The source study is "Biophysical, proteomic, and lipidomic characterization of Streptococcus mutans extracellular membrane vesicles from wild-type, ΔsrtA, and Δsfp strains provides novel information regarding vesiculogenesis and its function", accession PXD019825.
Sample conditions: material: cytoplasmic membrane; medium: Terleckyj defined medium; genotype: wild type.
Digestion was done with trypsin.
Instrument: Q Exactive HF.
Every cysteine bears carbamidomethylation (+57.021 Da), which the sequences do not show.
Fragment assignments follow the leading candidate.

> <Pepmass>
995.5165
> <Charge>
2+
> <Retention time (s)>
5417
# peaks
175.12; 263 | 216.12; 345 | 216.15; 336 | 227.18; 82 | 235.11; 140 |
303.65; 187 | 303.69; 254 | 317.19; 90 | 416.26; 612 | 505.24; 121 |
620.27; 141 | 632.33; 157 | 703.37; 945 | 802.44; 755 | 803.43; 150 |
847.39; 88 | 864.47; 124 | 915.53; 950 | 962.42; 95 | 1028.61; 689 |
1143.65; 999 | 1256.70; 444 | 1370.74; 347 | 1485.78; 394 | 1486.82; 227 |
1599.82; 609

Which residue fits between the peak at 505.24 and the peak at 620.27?
The interval measures 115.03 and matches aspartate (D), residue mass 115.03.

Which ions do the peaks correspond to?
175.12: y1+
227.18: internal IL
235.11: a2+
317.19: y3+
416.26: y4+
505.24: b4+
620.27: b5+
632.33: y6+
703.37: y7+
802.44: y8+
847.39: b7+
864.47: y16++
915.53: y9+
962.42: b8+
1028.61: y10+
1143.65: y11+
1256.70: y12+
1485.78: y14+
1599.82: y15+

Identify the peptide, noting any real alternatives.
{"DFKNDNLDILVATDVAAR": "99%"}

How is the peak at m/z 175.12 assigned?
The signal at m/z 175.12 corresponds to y1+, namely the last residue (R), charge 1+.

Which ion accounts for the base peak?
At m/z 1143.65: y11+, corresponding to the last 11 residues (DILVATDVAAR), charge 1+.